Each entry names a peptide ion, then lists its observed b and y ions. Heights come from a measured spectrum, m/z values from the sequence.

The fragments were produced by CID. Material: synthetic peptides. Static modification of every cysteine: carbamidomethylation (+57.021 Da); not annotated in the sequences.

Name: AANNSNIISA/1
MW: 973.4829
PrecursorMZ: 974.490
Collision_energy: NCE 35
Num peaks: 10
458.20 2 b_5
517.30 1 y_5
572.24 4 b_6
604.33 4 y_6
685.33 48 b_7
718.37 4 y_7
798.41 100 b_8
832.42 7 y_8
885.44 56 b_9
903.45 7 y_9

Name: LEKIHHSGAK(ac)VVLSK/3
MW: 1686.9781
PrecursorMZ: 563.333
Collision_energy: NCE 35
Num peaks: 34
234.14 12 y_2
242.66 2 b_4^2
243.13 16 b_2
347.23 9 y_3
358.24 3 y_6^2
371.23 6 b_3
379.72 11 b_6^2
393.76 3 y_7^2
422.27 2 y_8^2
423.24 14 b_7^2
446.30 10 y_4
451.75 3 b_8^2
465.78 23 y_9^2
484.31 19 b_4
487.26 6 b_9^2
534.31 57 y_10^2
545.37 36 y_5
572.32 7 b_10^2
602.84 30 y_11^2
621.37 39 b_5
659.39 46 y_12^2
671.39 27 b_12^2
715.47 16 y_6
723.43 100 y_13^2
727.93 28 b_13^2
758.43 14 b_6
771.44 20 b_14^2
786.51 6 y_7
787.95 32 y_14^2
843.53 27 y_8
845.46 2 b_7
930.56 30 y_9
973.52 1 b_9
1067.62 8 y_10

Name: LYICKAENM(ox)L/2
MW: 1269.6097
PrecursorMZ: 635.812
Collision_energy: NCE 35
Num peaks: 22
277.15 63 b_2
279.14 11 y_2
375.20 3 b_6^2
390.24 22 b_3
393.18 30 y_3
441.20 4 y_7^2
496.75 2 b_8^2
497.74 100 y_8^2
522.22 15 y_4
550.27 15 b_4
570.26 65 b_9^2
579.27 26 y_9^2
593.26 18 y_5
678.36 9 b_5
721.35 30 y_6
749.40 18 b_6
878.44 50 b_7
881.39 77 y_7
992.49 20 b_8
994.47 97 y_8
1139.52 4 b_9
1157.53 3 y_9

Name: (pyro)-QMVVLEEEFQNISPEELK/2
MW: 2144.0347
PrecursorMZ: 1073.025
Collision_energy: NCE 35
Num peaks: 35
342.15 3 b_3
389.24 4 y_3
441.22 8 b_4
518.28 2 y_4
529.28 2 y_9^2
554.30 8 b_5
615.33 75 y_5
667.34 3 y_11^2
683.34 7 b_6
702.37 98 y_6
731.86 2 y_12^2
796.38 4 y_13^2
812.39 6 b_7
815.45 14 y_7
852.92 8 y_14^2
902.45 7 y_15^2
929.49 25 y_8
941.43 16 b_8
951.99 5 y_16^2
1017.51 7 y_17^2
1057.55 14 y_9
1088.50 12 b_9
1204.62 11 y_10
1216.56 5 b_10
1330.60 11 b_11
1333.66 6 y_11
1443.68 100 b_12
1462.71 7 y_12
1530.71 42 b_13
1591.75 3 y_13
1627.77 2 b_14
1704.83 1 y_14
1756.81 1 b_15
1885.85 3 b_16
1998.94 3 b_17

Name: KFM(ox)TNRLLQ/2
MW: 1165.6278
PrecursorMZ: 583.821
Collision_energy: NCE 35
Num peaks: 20
260.16 9 y_2
276.17 6 b_2
319.65 3 b_5^2
373.24 3 y_3
397.70 25 b_6^2
423.21 3 b_3
446.24 4 y_7^2
454.24 13 b_7^2
510.79 100 b_8^2
519.77 20 y_8^2
524.25 3 b_4
529.35 59 y_4
638.30 9 b_5
643.39 9 y_5
744.44 26 y_6
794.40 4 b_6
891.47 30 y_7
907.48 9 b_7
1020.57 30 b_8
1038.54 46 y_8

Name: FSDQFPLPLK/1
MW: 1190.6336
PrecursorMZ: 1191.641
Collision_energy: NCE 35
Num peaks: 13
357.25 23 y_3
470.33 4 y_4
478.19 9 b_4
567.39 100 y_5
625.26 15 b_5
714.45 17 y_6
722.31 5 b_6
835.40 35 b_7
842.51 31 y_7
932.45 4 b_8
957.54 20 y_8
1044.57 6 y_9
1045.54 25 b_9

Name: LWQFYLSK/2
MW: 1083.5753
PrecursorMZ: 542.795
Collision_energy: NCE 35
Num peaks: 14
234.14 4 y_2
255.65 2 y_4^2
300.17 41 b_2
347.23 4 y_3
428.23 9 b_3
486.25 10 y_7^2
510.29 7 y_4
575.30 3 b_4
657.36 32 y_5
738.36 3 b_5
785.42 100 y_6
851.45 4 b_6
938.48 2 b_7
971.50 5 y_7

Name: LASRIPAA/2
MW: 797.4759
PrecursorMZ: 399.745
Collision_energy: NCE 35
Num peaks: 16
185.13 34 b_2
258.14 42 y_3
271.18 3 b_5^2
272.16 4 b_3
307.68 2 y_6^2
319.70 21 b_6^2
343.20 3 y_7^2
355.22 89 b_7^2
371.23 13 y_4
428.26 3 b_4
527.33 3 y_5
541.35 52 b_5
614.36 100 y_6
638.40 2 b_6
685.40 13 y_7
709.44 11 b_7

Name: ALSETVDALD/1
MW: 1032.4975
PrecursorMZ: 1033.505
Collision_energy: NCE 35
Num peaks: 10
502.25 4 b_5
532.26 3 y_5
601.32 8 b_6
633.31 4 y_6
716.35 19 b_7
762.35 1 y_7
787.38 49 b_8
849.38 5 y_8
900.47 100 b_9
962.47 3 y_9